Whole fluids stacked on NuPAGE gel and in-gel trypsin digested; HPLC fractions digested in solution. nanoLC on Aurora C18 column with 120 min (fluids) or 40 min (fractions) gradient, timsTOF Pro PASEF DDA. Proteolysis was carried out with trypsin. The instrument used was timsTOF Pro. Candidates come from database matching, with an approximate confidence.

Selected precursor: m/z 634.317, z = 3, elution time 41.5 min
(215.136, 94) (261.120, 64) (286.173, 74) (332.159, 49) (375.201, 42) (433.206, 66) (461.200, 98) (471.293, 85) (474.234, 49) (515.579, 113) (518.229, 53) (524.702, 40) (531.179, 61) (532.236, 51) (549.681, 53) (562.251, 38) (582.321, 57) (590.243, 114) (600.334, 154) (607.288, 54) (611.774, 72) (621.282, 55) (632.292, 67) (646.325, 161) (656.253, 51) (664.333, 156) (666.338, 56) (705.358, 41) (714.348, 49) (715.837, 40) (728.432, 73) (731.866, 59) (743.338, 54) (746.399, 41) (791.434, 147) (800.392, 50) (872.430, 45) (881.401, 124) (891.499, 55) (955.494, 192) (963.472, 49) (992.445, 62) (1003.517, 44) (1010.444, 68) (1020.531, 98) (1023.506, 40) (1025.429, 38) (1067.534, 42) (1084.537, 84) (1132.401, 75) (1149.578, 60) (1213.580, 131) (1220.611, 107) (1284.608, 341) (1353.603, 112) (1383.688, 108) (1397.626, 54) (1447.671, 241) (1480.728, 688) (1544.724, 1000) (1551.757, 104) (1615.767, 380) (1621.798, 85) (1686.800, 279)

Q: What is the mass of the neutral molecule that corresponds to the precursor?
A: The value is 1899.929 Da, the product of (m/z − 1.00728) and 3.

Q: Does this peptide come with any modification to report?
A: Yes. Present: oxidation on M14.

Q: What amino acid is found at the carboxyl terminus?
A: Residue: lysine (K).

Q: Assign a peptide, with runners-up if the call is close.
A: TLAAPYAEEYKEQM[+15.9949]IK
Confidence: confident, 99%
Alternatives: n/a

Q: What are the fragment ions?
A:
b2: 215.14
b3: 286.17
int. APY: 332.16
int. PYAE: 461.20
y4-CH4SO: 471.29
int. EQM[+15.9949]I: 518.23
int. PYAEE: 590.24
y5-CH4SO: 600.33
y9^2+: 607.29
y5-H2O: 646.33
y5: 664.33
y11-NH3^2+: 715.84
y6-CH4SO: 728.43
y7: 955.49
y8-CH4SO: 1020.53
y8: 1084.54
y9-CH4SO: 1149.58
y9: 1213.58
y10-CH4SO: 1220.61
y10: 1284.61
y11: 1447.67
y12-CH4SO: 1480.73
y12: 1544.72
y13-CH4SO: 1551.76
y13: 1615.77
y14: 1686.80

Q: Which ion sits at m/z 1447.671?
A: The peak at m/z 1447.671 is the ion y11, which here means the last 11 residues (YAEEYKEQMIK), charge 1+.